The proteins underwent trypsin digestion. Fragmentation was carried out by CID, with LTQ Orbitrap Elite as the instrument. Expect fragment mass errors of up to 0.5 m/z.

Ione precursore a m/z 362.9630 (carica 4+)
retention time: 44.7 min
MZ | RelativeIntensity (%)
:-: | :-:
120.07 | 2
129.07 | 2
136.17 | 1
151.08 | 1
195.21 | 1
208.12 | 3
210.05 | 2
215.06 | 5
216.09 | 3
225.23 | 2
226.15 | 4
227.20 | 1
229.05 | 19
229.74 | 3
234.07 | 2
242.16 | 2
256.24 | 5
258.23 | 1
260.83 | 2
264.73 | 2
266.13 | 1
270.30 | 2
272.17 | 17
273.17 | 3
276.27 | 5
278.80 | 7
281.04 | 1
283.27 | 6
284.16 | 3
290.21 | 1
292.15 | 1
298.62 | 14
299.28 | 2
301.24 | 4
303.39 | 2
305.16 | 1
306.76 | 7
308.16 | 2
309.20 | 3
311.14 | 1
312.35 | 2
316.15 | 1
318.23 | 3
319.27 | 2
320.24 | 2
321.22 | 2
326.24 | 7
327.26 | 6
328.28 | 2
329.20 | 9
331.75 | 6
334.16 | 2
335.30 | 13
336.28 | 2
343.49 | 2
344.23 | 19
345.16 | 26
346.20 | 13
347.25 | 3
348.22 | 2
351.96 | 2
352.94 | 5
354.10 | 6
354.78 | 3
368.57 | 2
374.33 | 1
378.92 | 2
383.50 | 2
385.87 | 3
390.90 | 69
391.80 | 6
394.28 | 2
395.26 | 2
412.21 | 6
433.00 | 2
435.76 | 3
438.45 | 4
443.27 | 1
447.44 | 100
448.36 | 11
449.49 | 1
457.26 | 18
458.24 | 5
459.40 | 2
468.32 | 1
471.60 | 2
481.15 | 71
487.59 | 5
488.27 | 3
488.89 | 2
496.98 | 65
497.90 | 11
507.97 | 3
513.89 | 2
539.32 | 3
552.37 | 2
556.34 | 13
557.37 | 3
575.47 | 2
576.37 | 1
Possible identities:
  SGAIQVLSSFRRK - 0.99
Mods: none
Molecular formula: C63H109N21O18
Monoisotopic mass: 1447.8259 Da
Precursor mass error: -2.1 ppm
Cleavages seen: 4 of 12
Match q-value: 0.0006
Protein: Methylcytosine dioxygenase TET2 (TET2, Q6N021)
Protein's organism: Homo sapiens
Observed mass: 1447.823 Da
Residues whose order the peaks leave open: S1-I4, S8-K13
Assigned peaks: 390.90 = y6++; 447.44 = y7++ +L; 298.62 = y7+++; 496.98 = y8++ +V; 329.20 = b4; 457.26 = b5 +Q; 556.34 = b6 +V; 335.30 = b7++ +L; 120.07 = imm F; 458.24 = b5 isotope; 557.37 = b6 isotope